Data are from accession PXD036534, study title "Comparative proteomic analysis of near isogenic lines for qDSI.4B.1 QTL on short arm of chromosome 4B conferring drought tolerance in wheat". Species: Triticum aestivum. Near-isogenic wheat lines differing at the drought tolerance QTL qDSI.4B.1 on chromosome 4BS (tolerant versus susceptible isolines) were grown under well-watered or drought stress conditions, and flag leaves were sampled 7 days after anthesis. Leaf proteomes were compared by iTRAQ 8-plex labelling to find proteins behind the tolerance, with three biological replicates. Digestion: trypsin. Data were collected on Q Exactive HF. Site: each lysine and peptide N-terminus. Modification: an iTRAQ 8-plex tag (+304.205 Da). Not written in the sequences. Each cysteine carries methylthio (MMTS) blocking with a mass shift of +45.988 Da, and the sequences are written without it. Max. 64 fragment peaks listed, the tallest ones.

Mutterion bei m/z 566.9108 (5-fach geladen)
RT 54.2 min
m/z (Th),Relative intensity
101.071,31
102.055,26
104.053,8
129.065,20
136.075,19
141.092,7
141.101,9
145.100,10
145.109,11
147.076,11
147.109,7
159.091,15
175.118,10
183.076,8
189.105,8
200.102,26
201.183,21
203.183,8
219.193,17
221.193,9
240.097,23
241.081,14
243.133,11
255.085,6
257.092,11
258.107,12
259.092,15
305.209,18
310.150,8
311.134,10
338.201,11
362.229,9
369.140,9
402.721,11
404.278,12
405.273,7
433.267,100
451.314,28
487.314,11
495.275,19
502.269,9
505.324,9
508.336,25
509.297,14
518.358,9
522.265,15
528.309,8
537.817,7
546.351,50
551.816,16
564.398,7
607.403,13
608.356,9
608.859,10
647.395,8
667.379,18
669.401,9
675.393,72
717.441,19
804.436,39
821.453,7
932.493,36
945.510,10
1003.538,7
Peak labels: [(175.12, "y1 +R"), (522.27, "y4 +PYS"), (528.31, "y6(2+) +TK"), (362.23, "b1 +G"), (433.27, "b2 +A"), (667.38, "b4 +PH"), (495.28, "b7(2+) +PPQ"), (551.82, "b8(2+) +L"), (608.36, "b9(2+) +L"), (405.27, "a2"), (101.07, "Imm-Q"), (104.05, "Imm-M"), (136.08, "Imm-Y"), (159.09, "Imm-W"), (305.21, "cleaved tag"), (608.86, "b9(2+) 13C")]
Putative peptide: GAPHPPQLLMGDAWTKPYSR
Posterior probability: 90%
Modifications: only the fixed ones; Error: -1.2 ppm; Bonds covered: 9 of 19; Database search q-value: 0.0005; Precursor neutral mass: 2829.518 Da